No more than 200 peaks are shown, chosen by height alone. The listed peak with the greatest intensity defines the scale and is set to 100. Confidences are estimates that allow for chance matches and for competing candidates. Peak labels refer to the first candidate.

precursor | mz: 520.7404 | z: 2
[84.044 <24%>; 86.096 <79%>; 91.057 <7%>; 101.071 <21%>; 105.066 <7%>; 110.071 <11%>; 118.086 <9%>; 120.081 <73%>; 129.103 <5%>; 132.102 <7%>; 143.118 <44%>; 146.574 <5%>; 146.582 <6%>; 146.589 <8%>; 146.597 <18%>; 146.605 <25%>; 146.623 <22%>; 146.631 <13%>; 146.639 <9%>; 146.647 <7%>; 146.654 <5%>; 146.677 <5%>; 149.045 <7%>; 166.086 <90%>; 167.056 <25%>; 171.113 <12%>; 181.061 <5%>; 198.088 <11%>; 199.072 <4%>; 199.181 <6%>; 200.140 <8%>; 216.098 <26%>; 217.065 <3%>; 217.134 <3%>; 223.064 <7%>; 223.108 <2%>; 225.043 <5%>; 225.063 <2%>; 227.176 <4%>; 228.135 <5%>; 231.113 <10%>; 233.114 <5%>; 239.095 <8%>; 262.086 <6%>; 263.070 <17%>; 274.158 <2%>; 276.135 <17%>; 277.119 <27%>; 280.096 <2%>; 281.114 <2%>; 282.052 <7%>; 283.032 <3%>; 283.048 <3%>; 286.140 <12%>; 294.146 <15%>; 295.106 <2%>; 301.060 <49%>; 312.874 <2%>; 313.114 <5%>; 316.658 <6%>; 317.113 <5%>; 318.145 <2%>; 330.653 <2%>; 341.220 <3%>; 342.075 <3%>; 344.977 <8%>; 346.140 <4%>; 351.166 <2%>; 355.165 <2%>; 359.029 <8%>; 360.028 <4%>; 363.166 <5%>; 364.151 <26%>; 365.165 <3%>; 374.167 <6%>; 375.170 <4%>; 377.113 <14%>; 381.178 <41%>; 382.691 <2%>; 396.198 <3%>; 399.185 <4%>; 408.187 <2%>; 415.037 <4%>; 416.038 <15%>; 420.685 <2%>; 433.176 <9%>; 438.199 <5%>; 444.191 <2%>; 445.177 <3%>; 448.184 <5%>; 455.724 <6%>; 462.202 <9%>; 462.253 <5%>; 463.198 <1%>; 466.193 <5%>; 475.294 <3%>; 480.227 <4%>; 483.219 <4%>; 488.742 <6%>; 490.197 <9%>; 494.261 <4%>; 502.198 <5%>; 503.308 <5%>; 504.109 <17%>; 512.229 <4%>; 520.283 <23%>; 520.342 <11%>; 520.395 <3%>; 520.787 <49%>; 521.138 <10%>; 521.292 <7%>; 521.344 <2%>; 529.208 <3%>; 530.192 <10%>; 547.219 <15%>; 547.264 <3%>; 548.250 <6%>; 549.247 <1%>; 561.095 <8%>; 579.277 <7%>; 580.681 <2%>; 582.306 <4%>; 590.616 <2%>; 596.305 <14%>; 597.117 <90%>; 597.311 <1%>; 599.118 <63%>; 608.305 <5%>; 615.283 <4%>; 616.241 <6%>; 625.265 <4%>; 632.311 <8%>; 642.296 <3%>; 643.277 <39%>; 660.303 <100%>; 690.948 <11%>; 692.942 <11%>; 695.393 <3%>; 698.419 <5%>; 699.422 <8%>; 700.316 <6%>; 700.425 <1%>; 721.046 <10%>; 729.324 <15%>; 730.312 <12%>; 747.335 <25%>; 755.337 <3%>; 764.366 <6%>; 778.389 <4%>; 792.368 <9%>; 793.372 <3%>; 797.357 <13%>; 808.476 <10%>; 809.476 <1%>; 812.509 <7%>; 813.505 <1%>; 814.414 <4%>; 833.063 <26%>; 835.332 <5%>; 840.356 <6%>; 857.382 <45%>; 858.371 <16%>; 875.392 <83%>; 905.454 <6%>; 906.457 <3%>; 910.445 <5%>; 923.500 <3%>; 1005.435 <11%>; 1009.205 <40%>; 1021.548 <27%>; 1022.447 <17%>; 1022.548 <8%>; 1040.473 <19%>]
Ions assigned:
166.086: y1 +F
294.146: y2 +Q
381.178: y3 +S
494.261: y4 +I
608.305: y5 +N
755.337: y6 +M(+15.99)
171.113: b2 +GL
286.140: b3 +D
433.176: b4 +M(+15.99)
547.219: b5 +N
660.303: b6 +I
747.335: b7 +S
875.392: b8 +Q
276.135: y2-H2O
277.119: y2-NH3
363.166: y3-H2O
364.151: y3-NH3
483.219: b5-CH4SO
529.208: b5-H2O
530.192: b5-NH3
596.305: b6-CH4SO
642.296: b6-H2O
643.277: b6-NH3
729.324: b7-H2O
730.312: b7-NH3
857.382: b8-H2O
858.371: b8-NH3
143.118: a2
632.311: a6
488.742: precursor-CH4SO(2+)
512.229: precursor-NH3(2+)
1040.473: precursor
198.088: internal-SQ-H2O
200.140: internal-NI-CO
216.098: internal-SQ
228.135: internal-NI
262.086: internal-M(+15.99)N
263.070: internal-DM(+15.99)
375.170: internal-M(+15.99)NI
377.113: internal-DM(+15.99)N
462.202: internal-M(+15.99)NIS
490.197: internal-LDM(+15.99)N
84.044: imm Q-NH3
86.096: imm L/I
101.071: imm Q
120.081: imm F
597.311: b6-CH4SO M+1
First choice: GLDM(+15.99)NISQF (99%)
Modified residues: oxidation on M4 | Molecular formula: C44H69N11O16S | Intensity explained: 49% | Bonds covered: 7 of 8 | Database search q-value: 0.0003 | Protein's organism: Homo sapiens | Neutral mass: 1039.466 Da

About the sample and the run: Sample source (organism): Homo sapiens. The sample: run type: fraction series; strain: SK-N-MC expressing HLA-A*02:01; material: cells; health: Ewing sarcoma; treatment: untreated; extract: HLA class I peptides (bb7.2 immunoprecipitation); fraction: 6. Undigested sample; no protease applied. The data come from Orbitrap Fusion.